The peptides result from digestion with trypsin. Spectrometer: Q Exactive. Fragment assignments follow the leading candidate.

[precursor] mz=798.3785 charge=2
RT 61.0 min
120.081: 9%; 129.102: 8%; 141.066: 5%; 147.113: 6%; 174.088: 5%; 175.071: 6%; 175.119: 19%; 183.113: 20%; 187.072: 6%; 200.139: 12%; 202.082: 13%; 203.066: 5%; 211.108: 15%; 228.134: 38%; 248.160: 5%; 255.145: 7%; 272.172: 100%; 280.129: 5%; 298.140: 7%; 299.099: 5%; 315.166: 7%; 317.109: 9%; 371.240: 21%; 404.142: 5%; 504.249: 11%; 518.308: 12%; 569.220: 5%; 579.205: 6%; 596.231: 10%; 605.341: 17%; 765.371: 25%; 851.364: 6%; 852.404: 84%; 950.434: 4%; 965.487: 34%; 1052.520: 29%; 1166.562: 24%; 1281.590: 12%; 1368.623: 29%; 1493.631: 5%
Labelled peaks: 175.119 is y1; 272.172 is y2; 371.240 is y3; 518.308 is y4; 605.341 is y5; 765.371 is y6; 852.404 is y7; 965.487 is y8; 1052.520 is y9; 1166.562 is y10; 1281.590 is y11; 1368.623 is y12; 228.134 is b2; 315.166 is b3; 255.145 is y2-NH3; 211.108 is b2-NH3; 298.140 is b3-NH3; 200.139 is a2; 174.088 is internal NS-CO; 175.071 is internal SD-CO; 202.082 is internal NS; 203.066 is internal SD; 299.099 is internal NSD-H2O; 317.109 is internal NSD; 404.142 is internal SDNS; 120.081 is immonium F
Hits:
1. LNSDNSLSC[Carbamidomethyl]SFVPR [99%]
Mods: carbamidomethylation on C9
Formula: C66H106N20O24S
Calculated monoisotopic mass: 1594.7410 Da
Precursor mass error: +0.9 ppm
Matched intensity: 84%
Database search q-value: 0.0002
Precursor neutral mass: 1594.742 Da
Residues the ladder does not order: L1-N2